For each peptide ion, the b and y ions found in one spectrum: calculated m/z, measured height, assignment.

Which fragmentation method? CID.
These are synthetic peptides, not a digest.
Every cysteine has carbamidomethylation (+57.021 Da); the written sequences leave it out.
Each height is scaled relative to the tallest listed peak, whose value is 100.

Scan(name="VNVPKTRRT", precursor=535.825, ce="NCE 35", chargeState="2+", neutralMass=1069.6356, mass=[951.585, 857.532, 795.484, 758.463, 661.410, 639.382, 476.296, 432.268, 429.269, 398.245, 379.735, 320.195, 313.187, 276.167, 269.671, 267.161, 214.119], intensity=[1, 1, 11, 8, 1, 19, 100, 2, 18, 5, 24, 10, 15, 4, 1, 1, 59], ann=["b8", "y7", "b7", "y6", "y5", "b6", "b8^2", "y3", "y7^2", "b7^2", "y6^2", "b6^2", "b3", "y2", "b5^2", "y4^2", "b2"])

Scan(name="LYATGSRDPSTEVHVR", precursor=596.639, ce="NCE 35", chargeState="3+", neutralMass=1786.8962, mass=[1377.664, 1278.596, 1149.553, 1048.506, 1039.517, 961.474, 924.490, 864.421, 837.913, 827.437, 807.400, 757.865, 756.382, 749.394, 740.405, 720.863, 689.336, 670.339, 641.829, 639.802, 639.357, 575.280, 524.757, 520.262, 510.315, 506.261, 462.749, 449.239, 414.222, 411.246, 375.201, 370.706, 348.192, 320.182, 277.155, 274.187, 255.661, 206.127, 175.119], intensity=[1, 1, 1, 1, 1, 1, 2, 10, 11, 4, 4, 14, 100, 3, 4, 20, 5, 15, 5, 3, 3, 38, 4, 6, 7, 3, 15, 5, 2, 3, 2, 2, 3, 2, 7, 2, 1, 1, 1], ann=["b13", "b12", "b11", "b10", "y9", "b9", "y8", "b8", "y15^2", "y7", "b15^2", "b14^2", "y14^2", "b7", "y6", "y13^2", "b13^2", "y12^2", "y11^2", "b12^2", "y5", "b11^2", "b10^2", "y9^2", "y4", "b5", "y8^2", "b4", "y7^2", "y3", "b7^2", "y6^2", "b3", "y5^2", "b2", "y2", "y4^2", "y3^2", "y1"])

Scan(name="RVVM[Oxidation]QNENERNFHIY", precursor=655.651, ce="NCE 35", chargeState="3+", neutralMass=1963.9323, mass=[1463.666, 1335.608, 1221.565, 1116.510, 1092.522, 987.468, 978.479, 904.923, 892.436, 873.425, 855.389, 849.437, 835.894, 805.854, 767.365, 744.382, 732.337, 693.831, 668.307, 636.809, 630.339, 611.286, 579.293, 546.765, 502.281, 494.237, 437.216, 432.224, 425.222, 372.695, 355.245, 347.171, 295.165, 290.150, 256.177], intensity=[1, 1, 1, 1, 1, 1, 1, 1, 3, 1, 1, 1, 100, 1, 50, 1, 1, 5, 1, 1, 1, 1, 1, 2, 1, 1, 1, 1, 1, 1, 1, 1, 4, 1, 1], ann=["y11", "y10", "y9", "b9", "y8", "b8", "y7", "y14^2", "b14^2", "b7", "y13^2", "y6", "b13^2", "y12^2", "b12^2", "b6", "y11^2", "b11^2", "y10^2", "b10^2", "b5", "y9^2", "y4", "y8^2", "b4", "b8^2", "b7^2", "y3", "y6^2", "b6^2", "b3", "y5^2", "y2", "y4^2", "b2"])

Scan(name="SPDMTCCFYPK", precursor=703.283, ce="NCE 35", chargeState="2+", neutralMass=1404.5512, mass=[1318.526, 1259.453, 1221.474, 1162.400, 1106.447, 999.337, 975.406, 874.359, 852.268, 714.328, 692.238, 659.767, 611.240, 554.297, 553.727, 532.207, 488.207, 437.683, 431.159, 407.229, 300.119, 244.166], intensity=[1, 6, 30, 56, 31, 22, 100, 60, 4, 17, 6, 50, 8, 12, 4, 11, 7, 2, 12, 28, 28, 34], ann=["y10", "b10", "y9", "b9", "y8", "b8", "y7", "y6", "b7", "y5", "b6", "y10^2", "y9^2", "y4", "y8^2", "b5", "y7^2", "y6^2", "b4", "y3", "b3", "y2"])